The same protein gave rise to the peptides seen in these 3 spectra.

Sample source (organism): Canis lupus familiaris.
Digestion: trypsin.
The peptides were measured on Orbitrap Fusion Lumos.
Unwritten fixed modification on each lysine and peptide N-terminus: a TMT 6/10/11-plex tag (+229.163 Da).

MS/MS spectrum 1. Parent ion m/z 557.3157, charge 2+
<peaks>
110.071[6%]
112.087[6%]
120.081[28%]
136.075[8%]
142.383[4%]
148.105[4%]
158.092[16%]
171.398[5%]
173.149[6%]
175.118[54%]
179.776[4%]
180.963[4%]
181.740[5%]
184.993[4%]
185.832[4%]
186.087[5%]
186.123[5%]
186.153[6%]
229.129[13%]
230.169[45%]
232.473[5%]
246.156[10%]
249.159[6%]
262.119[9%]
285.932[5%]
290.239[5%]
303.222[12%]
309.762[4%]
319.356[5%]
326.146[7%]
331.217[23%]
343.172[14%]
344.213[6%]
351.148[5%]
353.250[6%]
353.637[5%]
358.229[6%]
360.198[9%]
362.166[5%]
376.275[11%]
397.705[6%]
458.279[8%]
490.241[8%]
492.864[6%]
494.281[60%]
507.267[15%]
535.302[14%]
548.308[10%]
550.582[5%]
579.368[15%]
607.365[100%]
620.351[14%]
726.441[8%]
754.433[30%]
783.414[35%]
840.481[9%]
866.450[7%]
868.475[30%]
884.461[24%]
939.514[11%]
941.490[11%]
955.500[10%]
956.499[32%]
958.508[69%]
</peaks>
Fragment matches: 175.12 = y1 +R, 246.16 = y2 +A, 360.20 = y3 +N, 507.27 = y4 +F, 620.35 = y5 +I, 783.41 = y6 +Y, 331.22 = b1 +T, 494.28 = b2 +Y, 607.37 = b3 +I, 754.43 = b4 +F, 868.48 = b5 +N, 939.51 = b6 +A, 158.09 = y1-NH3, 229.13 = y2-NH3, 343.17 = y3-NH3, 490.24 = y4-NH3, 303.22 = a1, 579.37 = a3, 726.44 = a4, 840.48 = a5, 548.31 = precursor-H2O²⁺, 186.09 = NA internal, 262.12 = FN internal, 112.09 = R-NH3 immonium, 120.08 = F immonium, 136.08 = Y immonium, 230.17 = intact tag
Peptide: TYIFNAR 99%

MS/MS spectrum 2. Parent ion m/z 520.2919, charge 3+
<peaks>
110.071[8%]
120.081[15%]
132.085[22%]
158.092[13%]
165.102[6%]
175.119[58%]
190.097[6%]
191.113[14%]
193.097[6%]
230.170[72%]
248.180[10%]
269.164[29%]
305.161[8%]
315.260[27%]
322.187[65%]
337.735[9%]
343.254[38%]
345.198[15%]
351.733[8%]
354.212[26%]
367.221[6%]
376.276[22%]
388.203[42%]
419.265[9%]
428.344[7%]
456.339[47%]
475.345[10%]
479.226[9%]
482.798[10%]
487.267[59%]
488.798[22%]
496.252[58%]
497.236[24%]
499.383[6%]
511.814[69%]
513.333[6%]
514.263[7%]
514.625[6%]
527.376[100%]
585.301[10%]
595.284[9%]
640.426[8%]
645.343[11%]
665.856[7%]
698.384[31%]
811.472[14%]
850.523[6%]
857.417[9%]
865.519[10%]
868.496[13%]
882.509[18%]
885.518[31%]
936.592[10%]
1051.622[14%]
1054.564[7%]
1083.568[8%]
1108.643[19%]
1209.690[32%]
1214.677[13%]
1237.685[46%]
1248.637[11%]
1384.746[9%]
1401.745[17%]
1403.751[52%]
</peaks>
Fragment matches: 175.12 = y1 +R, 322.19 = y2 +F, 595.28 = y5 +SGE, 857.42 = y7 +YV, 1214.68 = y8 +K, 345.20 = b1 +D, 351.73 = b2²⁺ +K, 865.52 = b3 +Y, 482.80 = b4²⁺ +V, 1051.62 = b5 +S, 1108.64 = b6 +G, 1237.69 = b7 +E, 1384.75 = b8 +F, 158.09 = y1-NH3, 305.16 = y2-NH3, 1209.69 = a7, 120.08 = F immonium, 230.17 = intact tag
Peptide: DKYVSGEFR 99%

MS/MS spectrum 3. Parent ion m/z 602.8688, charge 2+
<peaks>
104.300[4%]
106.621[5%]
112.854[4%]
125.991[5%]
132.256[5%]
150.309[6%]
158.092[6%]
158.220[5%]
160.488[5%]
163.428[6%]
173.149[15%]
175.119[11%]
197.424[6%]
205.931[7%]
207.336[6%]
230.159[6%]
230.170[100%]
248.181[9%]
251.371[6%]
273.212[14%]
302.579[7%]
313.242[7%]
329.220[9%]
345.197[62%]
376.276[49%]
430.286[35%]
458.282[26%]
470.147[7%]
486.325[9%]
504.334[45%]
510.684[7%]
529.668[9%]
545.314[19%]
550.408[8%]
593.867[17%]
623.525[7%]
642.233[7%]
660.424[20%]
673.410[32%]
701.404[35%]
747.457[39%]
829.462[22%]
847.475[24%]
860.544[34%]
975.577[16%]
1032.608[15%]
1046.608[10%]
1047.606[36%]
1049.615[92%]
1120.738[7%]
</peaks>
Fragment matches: 376.28 = y1 +K, 504.33 = y2 +Q, 660.42 = y4 +GV, 747.46 = y5 +S, 860.54 = y6 +L, 345.20 = b1 +D, 458.28 = b2 +L, 545.31 = b3 +S, 701.40 = b5 +GV, 829.46 = b6 +Q, 486.33 = y2-H2O, 430.29 = a2, 673.41 = a5, 593.87 = precursor-H2O²⁺, 230.17 = intact tag
Peptide: DLSGVQK 95%

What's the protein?
Serine/threonine-protein kinase RIO1 (RIOK1, A0A8C0N685).

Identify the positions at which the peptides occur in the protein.
TYIFNAR (83-89), DKYVSGEFR (222-230), DLSGVQK (476-482).

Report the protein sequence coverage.
The peptides cover 23 of the 569 residues, i.e. 4%.